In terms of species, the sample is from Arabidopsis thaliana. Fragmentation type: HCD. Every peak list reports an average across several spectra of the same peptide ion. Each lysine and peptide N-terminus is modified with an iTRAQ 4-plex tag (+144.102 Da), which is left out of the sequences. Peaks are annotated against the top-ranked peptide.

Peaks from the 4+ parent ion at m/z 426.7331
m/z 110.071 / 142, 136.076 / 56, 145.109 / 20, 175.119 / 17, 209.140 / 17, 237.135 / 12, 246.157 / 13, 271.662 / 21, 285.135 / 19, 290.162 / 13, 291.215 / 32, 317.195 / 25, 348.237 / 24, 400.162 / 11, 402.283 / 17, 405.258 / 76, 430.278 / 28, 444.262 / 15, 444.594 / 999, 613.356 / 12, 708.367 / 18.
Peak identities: 110.071 Imm-H; 136.076 Imm-Y; 145.109 whole tag; 246.157 b(1); 271.662 y(4)++; 291.215 y(1); 317.195 b(2); 348.237 y(2); 400.162 internal DFH; 402.283 a(3); 405.258 y(3); 430.278 b(3); 613.356 y(5); 708.367 b(5)
What it could be:
* TALYDFHVAHGGK: confident, 99%
Mods: only the fixed ones; Explained intensity: 31%; Bond coverage: 9 of 12; Source protein: Aminomethyltransferase, mitochondrial (GDCST, O65396)